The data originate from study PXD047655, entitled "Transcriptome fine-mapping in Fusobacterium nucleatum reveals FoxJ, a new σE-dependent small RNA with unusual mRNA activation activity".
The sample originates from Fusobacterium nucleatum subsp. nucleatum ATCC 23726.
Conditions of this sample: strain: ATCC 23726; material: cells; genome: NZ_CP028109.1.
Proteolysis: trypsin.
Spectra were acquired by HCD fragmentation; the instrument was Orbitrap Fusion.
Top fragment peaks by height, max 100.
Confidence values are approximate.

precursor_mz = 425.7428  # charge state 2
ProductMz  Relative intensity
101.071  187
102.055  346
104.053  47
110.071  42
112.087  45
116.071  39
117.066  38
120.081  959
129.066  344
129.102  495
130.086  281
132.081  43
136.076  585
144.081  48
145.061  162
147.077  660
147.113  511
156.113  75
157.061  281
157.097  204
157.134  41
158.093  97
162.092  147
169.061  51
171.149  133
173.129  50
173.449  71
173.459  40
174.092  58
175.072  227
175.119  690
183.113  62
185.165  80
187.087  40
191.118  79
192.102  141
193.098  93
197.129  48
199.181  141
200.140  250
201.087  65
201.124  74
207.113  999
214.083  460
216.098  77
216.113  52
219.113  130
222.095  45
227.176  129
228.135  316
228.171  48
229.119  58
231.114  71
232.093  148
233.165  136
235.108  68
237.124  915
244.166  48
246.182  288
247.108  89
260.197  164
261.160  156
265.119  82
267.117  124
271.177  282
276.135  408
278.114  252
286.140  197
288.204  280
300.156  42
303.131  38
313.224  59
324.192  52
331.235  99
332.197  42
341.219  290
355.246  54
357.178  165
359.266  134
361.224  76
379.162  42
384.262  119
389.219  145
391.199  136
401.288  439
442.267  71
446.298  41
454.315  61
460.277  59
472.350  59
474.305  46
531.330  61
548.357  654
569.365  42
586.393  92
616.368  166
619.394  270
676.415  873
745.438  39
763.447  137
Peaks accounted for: Imm-F 120.081, y6 676.415, y1 175.119, a2 147.077, y4 548.357, b3-H2O 214.083, y3 401.288, int(GAF) 276.135, y2-NH3 271.177, b2-H2O 157.061, y2 288.204, y5 619.394, b2 175.072, b3 232.093, int(GAFL) 389.219, y7 763.447, y3-NH3 384.262, y1-NH3 158.093, int(SGA) 216.098, y4-NH3 531.330, Imm-R-NH3 112.087, int(AFL) 332.197, y7-H2O 745.438, b4 303.131
Leading candidate: SSGAFLIR
Estimated probability: 99%
Lower-ranked matches: none found
Precursor error: +0.2 ppm
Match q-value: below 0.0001
Protein's organism: Fusobacterium nucleatum
Neutral mass: 849.471 Da
Probable co-eluting peptide: SFGVEALK/2 at m/z 425.74, with y1 147.113, b2 235.108, y2 260.197, y3 331.235, b4 391.199, y4 460.277, y6 616.368